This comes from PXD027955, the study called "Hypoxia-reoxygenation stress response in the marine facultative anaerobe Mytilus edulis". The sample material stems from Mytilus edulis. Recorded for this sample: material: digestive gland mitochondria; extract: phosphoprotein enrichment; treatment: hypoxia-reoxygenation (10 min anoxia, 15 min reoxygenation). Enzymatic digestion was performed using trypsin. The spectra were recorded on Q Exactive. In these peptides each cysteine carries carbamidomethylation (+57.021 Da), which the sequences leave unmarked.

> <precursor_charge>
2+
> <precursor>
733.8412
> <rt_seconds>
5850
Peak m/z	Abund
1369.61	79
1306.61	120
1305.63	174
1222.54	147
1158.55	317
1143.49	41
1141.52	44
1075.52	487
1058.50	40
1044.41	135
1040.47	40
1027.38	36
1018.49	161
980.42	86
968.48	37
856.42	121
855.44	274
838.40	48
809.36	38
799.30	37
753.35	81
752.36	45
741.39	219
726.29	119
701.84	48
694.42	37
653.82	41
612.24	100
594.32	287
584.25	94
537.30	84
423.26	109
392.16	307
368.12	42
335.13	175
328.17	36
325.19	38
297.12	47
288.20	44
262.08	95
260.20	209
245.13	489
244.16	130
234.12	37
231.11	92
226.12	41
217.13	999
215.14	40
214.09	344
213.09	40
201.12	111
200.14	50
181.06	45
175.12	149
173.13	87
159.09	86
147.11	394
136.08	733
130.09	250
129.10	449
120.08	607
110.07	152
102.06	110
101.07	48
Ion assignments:
- y1, 147.11
- y2, 260.20
- y3, 423.26
- y4, 537.30
- y5, 594.32
- y6, 741.39
- y7, 855.44
- y8, 1018.49
- y9, 1075.52
- y10, 1222.54
- y11, 1369.61
- b2, 245.13
- b3, 392.16
- b5, 612.24
- b6, 726.29
- b9, 1044.41
- y1-H2O, 129.10
- y1-NH3, 130.09
- y7-NH3, 838.40
- y9-NH3, 1058.50
- y10-CH4SO, 1158.55
- y11-CH4SO, 1305.63
- b3-CH4SO, 328.17
- b7-CH4SO, 809.36
- b9-CH4SO, 980.42
- b10-CH4SO, 1143.49
- a2, 217.13
- a5, 584.25
- precursor-CH4SO^2, 701.84
- internal GYN, 335.13
- internal M(+15.99)GY, 368.12
- immonium F, 120.08
- immonium Y, 136.08
Candidate: PFM(+15.99)GYNFGNYLK (prob. 0.99)
Modifications: oxidation on M3
Theoretical neutral mass: 1465.6700 Da
Cleavages seen: 11 of 11
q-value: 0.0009
From protein: phosphoenolpyruvate carboxykinase (GTP) (MEDL_62370, A0A8S3UYT5)
Order not shown by the fragments: none